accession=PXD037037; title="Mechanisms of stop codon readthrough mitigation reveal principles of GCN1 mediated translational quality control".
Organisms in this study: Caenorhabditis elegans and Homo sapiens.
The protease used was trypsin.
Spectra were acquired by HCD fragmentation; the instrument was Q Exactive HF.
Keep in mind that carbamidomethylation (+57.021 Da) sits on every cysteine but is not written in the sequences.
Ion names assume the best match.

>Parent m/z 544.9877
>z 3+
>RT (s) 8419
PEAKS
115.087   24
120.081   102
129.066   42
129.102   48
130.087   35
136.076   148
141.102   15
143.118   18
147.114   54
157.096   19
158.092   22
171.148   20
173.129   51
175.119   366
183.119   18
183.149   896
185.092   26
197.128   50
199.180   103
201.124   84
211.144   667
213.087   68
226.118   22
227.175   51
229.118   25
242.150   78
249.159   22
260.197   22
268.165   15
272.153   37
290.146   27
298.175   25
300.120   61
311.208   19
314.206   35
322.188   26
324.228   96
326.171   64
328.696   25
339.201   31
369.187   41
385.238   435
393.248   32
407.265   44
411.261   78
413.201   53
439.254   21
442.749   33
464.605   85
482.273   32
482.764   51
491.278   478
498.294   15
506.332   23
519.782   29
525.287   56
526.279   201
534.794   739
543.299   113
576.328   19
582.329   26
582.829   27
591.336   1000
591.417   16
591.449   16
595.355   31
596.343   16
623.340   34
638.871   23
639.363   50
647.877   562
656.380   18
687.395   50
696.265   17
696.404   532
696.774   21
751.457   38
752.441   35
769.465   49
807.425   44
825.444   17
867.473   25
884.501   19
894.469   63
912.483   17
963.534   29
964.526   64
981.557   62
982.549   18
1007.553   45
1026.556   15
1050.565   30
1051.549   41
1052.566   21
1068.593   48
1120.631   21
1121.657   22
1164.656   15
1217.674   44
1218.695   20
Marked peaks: b2 (129.07); SP-CO internal (157.10); y1-NH3 (158.09); IS-CO internal (173.13); y1 (175.12); LP-CO internal (183.15); SP internal (185.09); LI-CO internal (199.18); IS internal (201.12); LP internal (211.14); PD internal (213.09); LI internal (227.18); DL internal (229.12); b3 (242.15); GLP internal (268.17); y4++ (272.15); y2 (290.15); ISP internal (298.18); SPD internal (300.12); a4 (311.21); LIS internal (314.21); LPL internal (324.23); PDL internal (326.17); y5++ (328.70); b4 (339.20); PRD internal (369.19); y6++ (385.24); PLIS internal (411.26); ISPD internal (413.20); PDLI internal (439.25); y7++ (442.75); y12+++ (464.61); y8-H2O++ (482.27); y8-NH3++ (482.76); y8++ (491.28); y4-H2O (525.29); y4-NH3 (526.28); y9++ (534.79); y4 (543.30); y10-H2O++ (582.33); y10-H2O++ M+1 (582.83); y10++ (591.34); PLISPD internal (623.34); y11-H2O++ (638.87); y5-NH3 (639.36); y11++ (647.88); y5 (656.38); y12-H2O++ (687.40); y12++ (696.40); y6-H2O (751.46); y6-NH3 (752.44); y6 (769.47); y7-NH3 (867.47); y7 (884.50); y8-H2O (963.53); y8-NH3 (964.53); y9-H2O (1050.57); y9-NH3 (1051.55)
Interpretation: AGLPLISPDLIPRDR
Match confidence: 99%
Modifications: none
Theoretical neutral mass: 1631.9359 Da
Precursor mass error: +3.3 ppm
Explained intensity: 85%
Cleavages seen: 12 of 14
Protein: NADH dehydrogenase [ubiquinone] 1 beta subcomplex subunit 11, mitochondrial (ndub-11, O44509)
Protein positions: 149-163
Organism: Caenorhabditis elegans
Observed mass: 1631.941 Da